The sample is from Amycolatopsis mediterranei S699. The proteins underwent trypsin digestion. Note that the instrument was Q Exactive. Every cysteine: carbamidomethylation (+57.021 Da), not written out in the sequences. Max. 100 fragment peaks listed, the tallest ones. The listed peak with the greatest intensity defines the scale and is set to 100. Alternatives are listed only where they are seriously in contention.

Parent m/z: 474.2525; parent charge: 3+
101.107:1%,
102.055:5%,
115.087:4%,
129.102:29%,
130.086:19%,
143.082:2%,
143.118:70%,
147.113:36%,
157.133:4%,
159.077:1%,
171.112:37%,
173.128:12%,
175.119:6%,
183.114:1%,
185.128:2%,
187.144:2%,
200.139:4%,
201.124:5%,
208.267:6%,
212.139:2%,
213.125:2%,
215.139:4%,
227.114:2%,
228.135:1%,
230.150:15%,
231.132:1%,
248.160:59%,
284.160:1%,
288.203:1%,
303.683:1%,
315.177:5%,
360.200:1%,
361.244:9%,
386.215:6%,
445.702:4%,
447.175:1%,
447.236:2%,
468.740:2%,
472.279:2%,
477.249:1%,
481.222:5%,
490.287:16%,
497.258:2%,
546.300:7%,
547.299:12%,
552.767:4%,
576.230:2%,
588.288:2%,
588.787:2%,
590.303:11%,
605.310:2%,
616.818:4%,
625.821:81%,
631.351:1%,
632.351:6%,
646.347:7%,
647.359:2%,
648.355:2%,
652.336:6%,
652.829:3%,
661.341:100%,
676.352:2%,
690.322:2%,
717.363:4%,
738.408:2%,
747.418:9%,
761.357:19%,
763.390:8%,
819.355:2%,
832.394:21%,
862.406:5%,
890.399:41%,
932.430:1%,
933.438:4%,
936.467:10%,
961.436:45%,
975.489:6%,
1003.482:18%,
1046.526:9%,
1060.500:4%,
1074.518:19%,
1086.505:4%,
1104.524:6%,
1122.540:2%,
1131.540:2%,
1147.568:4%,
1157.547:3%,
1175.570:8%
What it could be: {"VAASRPYADEITK": 0.99}
Mods: none; Chemical formula: C62H101N17O21; Mass error: -0.1 ppm; Share of listed intensity explained: 61%; Bond coverage: 10 of 12; Source protein: ATP synthase gamma chain (atpG, A0A9R0P518); Location: 40-52; Measured neutral mass: 1419.736 Da; Order not shown by the fragments: S4-R5, P6-Y7
Fragment assignments: y12++ (661.341); y11++ (625.821); a2 (143.118); y2 (248.160); b2 (171.112); y1 (147.113); y1-H2O (129.102); y1-NH3 (130.086); y4 (490.287); y2-H2O (230.150); y10++ (590.303); y8 (936.467); y3 (361.244); y12-H2O++ (652.336); internal AASR (386.215); internal ASR (315.177); imm. E (102.055); internal AA-CO (115.087); b10 (1060.500); y11-H2O++ (616.818); internal IT (215.139); y12-NH3++ (652.829); y4-H2O (472.279); y5 (605.310); y8++ (468.740); internal IT-CO (187.144); internal AA (143.082); y6 (676.352); y5-NH3 (588.288); internal PYADE (576.230); internal AS (159.077); y2-NH3 (231.132); imm. K (101.107)